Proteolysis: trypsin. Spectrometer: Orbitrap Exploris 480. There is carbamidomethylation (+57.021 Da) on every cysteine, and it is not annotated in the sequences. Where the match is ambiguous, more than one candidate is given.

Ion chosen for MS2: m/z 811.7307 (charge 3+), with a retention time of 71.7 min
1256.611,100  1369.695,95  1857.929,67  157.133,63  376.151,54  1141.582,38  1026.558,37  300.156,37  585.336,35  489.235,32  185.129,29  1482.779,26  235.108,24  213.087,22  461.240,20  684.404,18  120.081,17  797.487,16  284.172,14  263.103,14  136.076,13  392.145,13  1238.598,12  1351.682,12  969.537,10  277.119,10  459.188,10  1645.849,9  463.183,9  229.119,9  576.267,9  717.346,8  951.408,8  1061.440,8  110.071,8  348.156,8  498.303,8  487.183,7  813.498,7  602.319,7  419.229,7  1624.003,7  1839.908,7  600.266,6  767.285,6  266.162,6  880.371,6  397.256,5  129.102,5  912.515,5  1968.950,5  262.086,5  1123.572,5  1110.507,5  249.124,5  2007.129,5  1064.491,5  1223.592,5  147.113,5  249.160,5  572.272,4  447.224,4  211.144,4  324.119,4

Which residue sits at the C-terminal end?
Lysine, K.

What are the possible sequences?
ALDFEPDYIIDDGGDLVSTLHK [very strong, 99%]

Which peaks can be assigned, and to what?
147.113: y1; 284.172: y2; 397.256: y3; 498.303: y4; 585.336: y5; 684.404: y6; 797.487: y7; 912.515: y8; 969.537: y9; 1026.558: y10; 1141.582: y11; 1256.611: y12; 1369.695: y13; 1482.779: y14; 1645.849: y15; 1857.929: y17; 185.129: b2; 300.156: b3; 447.224: b4; 576.267: b5; 951.408: b8; 1064.491: b9; 129.102: y1-H2O; 266.162: y2-H2O; 1123.572: y11-H2O; 1238.598: y12-H2O; 1351.682: y13-H2O; 1839.908: y17-H2O; 1968.950: y18-H2O; 157.133: a2; 419.229: a4; 213.087: PD internal; 229.119: LD internal; 235.108: DF-CO internal; 249.124: FE-CO internal; 263.103: DF internal; 277.119: FE internal; 376.151: PDY internal; 392.145: DFE internal; 489.235: PDYI internal; 602.319: PDYII internal; 717.346: PDYIID internal; 110.071: Imm-H; 120.081: Imm-F; 136.076: Imm-Y

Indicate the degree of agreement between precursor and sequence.
Since the calculated m/z is 811.7322, the error works out to -1.8 ppm.

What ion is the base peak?
The peak at m/z 1256.611 comes from y12, that is, the last 12 residues (DDGGDLVSTLHK), charge 1+.

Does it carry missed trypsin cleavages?
Zero missed sites.